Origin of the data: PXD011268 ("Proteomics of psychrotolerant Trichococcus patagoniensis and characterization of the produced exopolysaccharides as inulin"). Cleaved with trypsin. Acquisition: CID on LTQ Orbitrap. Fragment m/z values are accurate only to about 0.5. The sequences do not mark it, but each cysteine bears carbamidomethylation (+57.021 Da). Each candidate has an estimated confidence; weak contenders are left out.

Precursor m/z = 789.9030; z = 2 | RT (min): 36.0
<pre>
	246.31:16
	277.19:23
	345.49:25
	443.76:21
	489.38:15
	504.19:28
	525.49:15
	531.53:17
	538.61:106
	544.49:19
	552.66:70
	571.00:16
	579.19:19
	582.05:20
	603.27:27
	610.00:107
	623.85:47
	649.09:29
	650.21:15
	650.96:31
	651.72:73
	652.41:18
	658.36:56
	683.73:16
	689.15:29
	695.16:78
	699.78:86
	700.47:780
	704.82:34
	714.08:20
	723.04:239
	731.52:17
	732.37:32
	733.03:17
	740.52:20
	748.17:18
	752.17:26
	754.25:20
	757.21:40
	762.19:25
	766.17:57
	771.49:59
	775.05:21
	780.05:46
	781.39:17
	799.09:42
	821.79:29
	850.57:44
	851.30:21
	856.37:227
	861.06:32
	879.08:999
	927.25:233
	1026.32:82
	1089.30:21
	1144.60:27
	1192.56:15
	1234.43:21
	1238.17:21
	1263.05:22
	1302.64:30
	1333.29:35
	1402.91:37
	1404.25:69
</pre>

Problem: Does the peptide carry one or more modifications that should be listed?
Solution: Yes, the peptide has dioxidation on M2.

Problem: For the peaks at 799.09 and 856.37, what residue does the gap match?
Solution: The gap is 57.28, which matches glycine (G), residue mass 57.02.

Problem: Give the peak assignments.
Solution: y5 (603.27); y6 +P (700.47); y7 +V (799.09); y8 +G (856.37); y9 +A (927.25); y10 +V (1026.32); y12 2+ +FE (651.72); b6 (723.04); b7 +G (780.05); b8 +V (879.08); b11 +PEE (1234.43); b12 +V (1333.29); b13 +A (1404.25); b7-H2O (762.19); b8-H2O (861.06); a6 (695.16); a7 (752.17)

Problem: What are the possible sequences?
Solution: IM(+31.99)FEVAGVPEEVAR
Match probability: 0.90
Also possible: none

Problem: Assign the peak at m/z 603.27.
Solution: For m/z 603.27, the assignment is y5: the last 5 residues (EEVAR), charge 1+.

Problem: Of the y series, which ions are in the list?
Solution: y5, y6, y7, y8, y9, y10 and y12.